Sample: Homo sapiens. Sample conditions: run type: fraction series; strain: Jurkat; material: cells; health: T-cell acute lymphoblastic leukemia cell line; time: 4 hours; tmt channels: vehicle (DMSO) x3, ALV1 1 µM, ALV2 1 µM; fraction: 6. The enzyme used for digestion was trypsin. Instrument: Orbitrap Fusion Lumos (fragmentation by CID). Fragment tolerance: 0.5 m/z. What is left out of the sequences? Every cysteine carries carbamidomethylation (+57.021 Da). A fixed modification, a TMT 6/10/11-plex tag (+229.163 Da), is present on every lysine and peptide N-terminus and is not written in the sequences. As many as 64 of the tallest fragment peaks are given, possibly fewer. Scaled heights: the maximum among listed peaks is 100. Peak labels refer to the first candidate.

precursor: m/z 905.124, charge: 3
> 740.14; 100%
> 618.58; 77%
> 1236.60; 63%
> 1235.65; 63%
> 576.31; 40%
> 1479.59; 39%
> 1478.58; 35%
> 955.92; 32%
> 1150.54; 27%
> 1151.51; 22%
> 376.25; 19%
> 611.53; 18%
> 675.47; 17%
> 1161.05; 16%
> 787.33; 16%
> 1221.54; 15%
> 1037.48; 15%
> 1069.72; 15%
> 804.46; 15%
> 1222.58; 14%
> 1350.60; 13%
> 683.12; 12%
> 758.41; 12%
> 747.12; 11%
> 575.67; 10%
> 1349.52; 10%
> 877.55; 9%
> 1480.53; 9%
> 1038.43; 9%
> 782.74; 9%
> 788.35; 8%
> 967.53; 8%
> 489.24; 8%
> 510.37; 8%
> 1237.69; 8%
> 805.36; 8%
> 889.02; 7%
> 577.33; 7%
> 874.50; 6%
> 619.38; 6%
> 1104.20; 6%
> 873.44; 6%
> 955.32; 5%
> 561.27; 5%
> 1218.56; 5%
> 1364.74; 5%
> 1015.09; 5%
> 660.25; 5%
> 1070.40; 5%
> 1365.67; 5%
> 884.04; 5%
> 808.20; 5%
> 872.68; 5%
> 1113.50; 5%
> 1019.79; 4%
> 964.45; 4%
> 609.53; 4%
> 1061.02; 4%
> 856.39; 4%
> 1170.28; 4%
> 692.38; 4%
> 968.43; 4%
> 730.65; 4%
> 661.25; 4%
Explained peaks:
* 376.25 = y1 +K
* 489.24 = y2 +I
* 576.31 = y3 +S
* 675.47 = y4 +V
* 804.46 = y5 +E
* 967.53 = y6 +Y
* 1235.65 = y9 +PGN
* 618.58 = y9 2+
* 1364.74 = y10 +E
* 683.12 = y10 2+
* 747.12 = y11 2+ +Q
* 782.74 = y12 2+ +A
* 964.45 = y15 2+ +SYI
* 787.33 = b6
* 1037.48 = b8 +SY
* 1150.54 = b9 +I
* 1221.54 = b10 +A
* 611.53 = b10 2+
* 1349.52 = b11 +Q
* 1478.58 = b12 +E
* 740.14 = b12 2+
* 955.92 = b16 2+
* 1069.72 = b18 2+ +EV
* 1218.56 = y9-NH3
* 856.39 = b7-H2O
* 660.25 = a5
* 577.33 = y3 13C
* 805.36 = y5 13C
* 968.43 = y6 13C
* 1038.43 = b8 13C
* 1151.51 = b9 13C
* 1222.58 = b10 13C
* 1365.67 = y10 13C
* 1479.59 = b12 13C
Potential peptides:
1) N(-nh3)GSCGVSYIAQEPGNYEVSIK	70%
2) other	30%
Measured neutral mass: 2712.350 Da